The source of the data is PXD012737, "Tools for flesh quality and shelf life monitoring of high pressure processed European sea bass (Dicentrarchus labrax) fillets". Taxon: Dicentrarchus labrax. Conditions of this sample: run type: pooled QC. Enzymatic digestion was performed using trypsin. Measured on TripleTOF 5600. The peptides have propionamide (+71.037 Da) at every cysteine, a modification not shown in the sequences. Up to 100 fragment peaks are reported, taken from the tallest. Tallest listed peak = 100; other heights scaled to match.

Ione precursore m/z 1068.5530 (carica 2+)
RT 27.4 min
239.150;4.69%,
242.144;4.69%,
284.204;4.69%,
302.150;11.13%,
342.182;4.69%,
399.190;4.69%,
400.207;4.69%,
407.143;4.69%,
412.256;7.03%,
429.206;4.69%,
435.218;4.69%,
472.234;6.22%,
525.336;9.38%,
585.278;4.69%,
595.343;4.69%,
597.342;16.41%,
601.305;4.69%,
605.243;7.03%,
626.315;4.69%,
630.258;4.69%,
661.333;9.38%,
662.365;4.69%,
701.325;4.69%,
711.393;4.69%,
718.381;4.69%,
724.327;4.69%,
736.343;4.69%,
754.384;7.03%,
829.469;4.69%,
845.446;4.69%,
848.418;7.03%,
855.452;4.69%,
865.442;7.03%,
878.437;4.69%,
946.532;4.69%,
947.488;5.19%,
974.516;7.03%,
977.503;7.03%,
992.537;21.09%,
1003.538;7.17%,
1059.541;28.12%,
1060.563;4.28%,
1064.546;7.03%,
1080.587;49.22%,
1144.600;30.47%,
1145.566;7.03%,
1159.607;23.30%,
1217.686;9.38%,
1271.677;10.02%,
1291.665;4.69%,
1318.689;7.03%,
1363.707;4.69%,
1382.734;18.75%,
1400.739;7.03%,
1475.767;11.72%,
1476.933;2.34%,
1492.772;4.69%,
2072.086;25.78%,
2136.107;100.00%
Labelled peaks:
* 661.333 = y5
* 845.446 = y7 +AI
* 1144.600 = y10 +PAM
* 412.256 = b4
* 525.336 = b5 +L
* 855.452 = b8 +NDT
* 1291.665 = b12
* 1475.767 = b14 +AI
* 1080.587 = y10-64
* 1318.689 = y12-64
* 974.516 = b9-18
* 1059.541 = prec-18(2+)
Potential peptides: {"VAIQLNDTHPAMAIPELM(ox)R": 0.90}
PTMs: oxidation on M18
Elemental formula: C92H154N26O28S2
Share of listed intensity explained: 29%
Bonds covered: 6 of 18
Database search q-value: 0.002